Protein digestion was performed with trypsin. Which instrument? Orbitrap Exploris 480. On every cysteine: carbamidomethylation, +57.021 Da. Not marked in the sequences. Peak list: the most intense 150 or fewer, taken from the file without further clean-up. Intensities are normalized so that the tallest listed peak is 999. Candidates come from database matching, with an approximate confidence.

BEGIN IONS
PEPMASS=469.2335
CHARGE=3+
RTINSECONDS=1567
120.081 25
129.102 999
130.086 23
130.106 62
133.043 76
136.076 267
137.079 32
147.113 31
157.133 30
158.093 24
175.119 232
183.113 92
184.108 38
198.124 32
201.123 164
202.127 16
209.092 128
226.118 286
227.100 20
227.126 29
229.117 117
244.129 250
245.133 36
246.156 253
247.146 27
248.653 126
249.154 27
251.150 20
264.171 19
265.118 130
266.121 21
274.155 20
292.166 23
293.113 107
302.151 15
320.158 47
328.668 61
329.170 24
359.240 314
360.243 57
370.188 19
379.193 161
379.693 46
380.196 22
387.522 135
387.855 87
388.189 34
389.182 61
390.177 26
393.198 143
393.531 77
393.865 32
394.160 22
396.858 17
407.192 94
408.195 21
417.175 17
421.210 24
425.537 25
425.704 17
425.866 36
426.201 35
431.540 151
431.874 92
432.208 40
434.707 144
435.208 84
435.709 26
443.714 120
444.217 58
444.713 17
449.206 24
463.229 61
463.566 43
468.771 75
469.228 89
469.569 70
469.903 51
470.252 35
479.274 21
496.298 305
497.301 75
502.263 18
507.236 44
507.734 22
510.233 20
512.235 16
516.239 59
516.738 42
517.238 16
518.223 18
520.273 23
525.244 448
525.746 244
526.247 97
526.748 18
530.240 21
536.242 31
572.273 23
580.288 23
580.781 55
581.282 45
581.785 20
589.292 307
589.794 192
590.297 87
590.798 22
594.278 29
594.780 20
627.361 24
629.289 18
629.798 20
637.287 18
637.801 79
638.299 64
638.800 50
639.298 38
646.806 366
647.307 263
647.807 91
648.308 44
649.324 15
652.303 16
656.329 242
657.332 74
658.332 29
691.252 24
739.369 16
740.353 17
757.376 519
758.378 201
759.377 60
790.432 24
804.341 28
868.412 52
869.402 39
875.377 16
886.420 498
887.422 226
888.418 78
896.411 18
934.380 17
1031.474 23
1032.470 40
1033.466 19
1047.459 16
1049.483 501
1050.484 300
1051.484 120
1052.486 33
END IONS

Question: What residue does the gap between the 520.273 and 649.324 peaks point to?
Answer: Measured gap 129.051 versus residue mass 129.043: a match to glutamate (E).

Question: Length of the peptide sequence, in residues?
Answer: The peptide has 11 residues.

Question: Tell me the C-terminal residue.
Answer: R = arginine.

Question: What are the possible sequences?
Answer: IDKYETCHLAR (99%)

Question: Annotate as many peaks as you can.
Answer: 133.043 Imm-C(cam), 136.076 Imm-Y, 137.079 Imm-Y 13C, 158.093 y1-NH3, 175.119 y1, 201.123 a2, 202.127 a2 13C, 229.117 b2, 244.129 int. DK, 245.133 int. DK 13C, 246.156 y2, 248.653 y4 2+, 249.154 y4 2+ 13C, 251.150 int. HL, 264.171 int. KY-CO, 265.118 int. YE-CO, 266.121 int. YE-CO 13C, 292.166 int. KY, 293.113 int. YE, 320.158 y5-NH3 2+, 328.668 y5 2+, 329.170 y5 2+ 13C, 359.240 y3, 360.243 y3 13C, 370.188 y6-H2O 2+, 379.193 y6 2+, 379.693 y6 2+ 13C, 380.196 y6 2+ 13C2, 393.198 y9 3+, 393.531 y9 3+ 13C, 393.865 y9 3+ 13C2, 394.160 int. YET, 407.192 int. DKY, 408.195 int. DKY 13C, 421.210 int. KYE, 431.540 y10 3+, 431.874 y10 3+ 13C, 432.208 y10 3+ 13C2, 434.707 y7-H2O 2+, 435.208 y7-H2O 2+ 13C, 435.709 y7-H2O 2+ 13C2, 443.714 y7 2+, 444.217 y7 2+ 13C, 463.229 precursor-H2O 3+, 463.566 precursor-H2O 3+ 13C, 479.274 y4-NH3, 496.298 y4, 497.301 y4 13C, 502.263 b4-H2O, 516.239 y8-H2O 2+, 516.738 y8-H2O 2+ 13C, 517.238 y8-H2O 2+ 13C2, 520.273 b4, 525.244 y8 2+, 525.746 y8 2+ 13C, 526.247 y8 2+ 13C2, 526.748 y8 2+ 13C3, 580.288 y9-H2O 2+, 589.292 y9 2+, 589.794 y9 2+ 13C, 590.297 y9 2+ 13C2, 590.798 y9 2+ 13C3, 637.801 y10-H2O 2+, 638.299 y10-H2O 2+ 13C, 638.800 y10-H2O 2+ 13C2, 639.298 y10-H2O 2+ 13C3, 646.806 y10 2+, 647.307 y10 2+ 13C, 647.807 y10 2+ 13C2, 648.308 y10 2+ 13C3, 649.324 b5, 656.329 y5, 657.332 y5 13C, 658.332 y5 13C2, 739.369 y6-H2O, 740.353 y6-NH3, 757.376 y6, 758.378 y6 13C, 759.377 y6 13C2, 868.412 y7-H2O, 886.420 y7, 887.422 y7 13C, 888.418 y7 13C2, 1031.474 y8-H2O, 1047.459 b8, 1049.483 y8, 1050.484 y8 13C, 1051.484 y8 13C2, 1052.486 y8 13C3